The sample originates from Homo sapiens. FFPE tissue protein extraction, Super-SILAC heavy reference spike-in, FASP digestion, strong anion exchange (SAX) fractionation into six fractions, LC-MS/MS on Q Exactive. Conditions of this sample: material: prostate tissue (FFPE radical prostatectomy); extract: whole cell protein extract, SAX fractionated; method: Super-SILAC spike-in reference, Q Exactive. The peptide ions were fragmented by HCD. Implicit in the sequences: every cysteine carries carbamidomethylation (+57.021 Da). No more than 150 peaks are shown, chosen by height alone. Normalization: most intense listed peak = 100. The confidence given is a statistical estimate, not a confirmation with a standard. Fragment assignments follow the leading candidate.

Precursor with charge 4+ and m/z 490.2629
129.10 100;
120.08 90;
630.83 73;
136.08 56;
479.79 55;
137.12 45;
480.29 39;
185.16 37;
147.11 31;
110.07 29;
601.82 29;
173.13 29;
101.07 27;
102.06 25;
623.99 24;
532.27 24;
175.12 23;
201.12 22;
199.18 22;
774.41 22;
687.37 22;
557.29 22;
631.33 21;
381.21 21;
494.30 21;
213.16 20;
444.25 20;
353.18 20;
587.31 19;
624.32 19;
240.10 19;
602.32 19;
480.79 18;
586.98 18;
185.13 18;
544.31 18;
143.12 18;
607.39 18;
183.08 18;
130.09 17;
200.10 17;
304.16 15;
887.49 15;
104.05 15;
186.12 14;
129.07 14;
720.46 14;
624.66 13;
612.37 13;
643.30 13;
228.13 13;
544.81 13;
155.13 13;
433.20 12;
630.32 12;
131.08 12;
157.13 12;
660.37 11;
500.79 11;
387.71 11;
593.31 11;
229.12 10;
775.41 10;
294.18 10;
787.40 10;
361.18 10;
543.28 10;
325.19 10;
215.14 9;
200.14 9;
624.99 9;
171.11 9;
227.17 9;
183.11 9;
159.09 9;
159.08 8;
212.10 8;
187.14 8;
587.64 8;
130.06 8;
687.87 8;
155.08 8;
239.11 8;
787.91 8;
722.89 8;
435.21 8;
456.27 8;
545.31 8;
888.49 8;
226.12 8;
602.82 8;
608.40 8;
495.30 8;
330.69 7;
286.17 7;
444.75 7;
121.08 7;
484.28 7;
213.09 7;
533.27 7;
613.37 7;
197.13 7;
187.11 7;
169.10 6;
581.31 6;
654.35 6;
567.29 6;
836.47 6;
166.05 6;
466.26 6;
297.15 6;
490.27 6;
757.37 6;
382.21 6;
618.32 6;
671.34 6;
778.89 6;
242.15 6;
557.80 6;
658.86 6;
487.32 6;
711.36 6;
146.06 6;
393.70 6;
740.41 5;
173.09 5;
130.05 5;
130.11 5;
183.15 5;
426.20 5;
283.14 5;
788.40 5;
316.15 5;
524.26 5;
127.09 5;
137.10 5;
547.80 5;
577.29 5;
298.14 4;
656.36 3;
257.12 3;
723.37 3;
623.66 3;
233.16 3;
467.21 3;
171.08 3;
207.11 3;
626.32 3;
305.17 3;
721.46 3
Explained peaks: 175.12 -> y1 +R; 304.16 -> y2 +E; 433.20 -> y3 +E; 532.27 -> y4 +V; 660.37 -> y5 +K; 330.69 -> y5^2; 774.41 -> y6 +N; 387.71 -> y6^2; 887.49 -> y7 +L; 444.25 -> y7^2; 500.79 -> y8^2 +I; 544.31 -> y9^2 +S; 601.82 -> y10^2 +D; 722.89 -> y12^2 +EI; 787.40 -> y13^2 +E; 586.98 -> y15^3 +GK; 200.10 -> b2 +AQ; 257.12 -> b3 +G; 643.30 -> b6 +KEE; 593.31 -> y10-NH3^2; 778.89 -> y13-NH3^2; 183.08 -> b2-NH3; 239.11 -> b3-H2O; 240.10 -> b3-NH3; 298.14 -> internal-IDS-H2O; 316.15 -> internal-IDS; 101.07 -> Imm-Q; 102.06 -> Imm-E; 305.17 -> y2 13C; 444.75 -> y7^2 13C; 533.27 -> y4 13C; 544.81 -> y9^2 13C; 545.31 -> y9^2 13C2; 587.31 -> y15^3 13C; 587.64 -> y15^3 13C2; 602.32 -> y10^2 13C; 602.82 -> y10^2 13C2; 775.41 -> y6 13C; 787.91 -> y13^2 13C; 788.40 -> y13^2 13C2; 888.49 -> y7 13C
Rank 1: AQGKEEIDSILNKVEER
Probability correct: 0.99
Modified residues: none; Theoretical neutral mass: 1957.0116 Da; Share of listed intensity explained: 26%; Species: Homo sapiens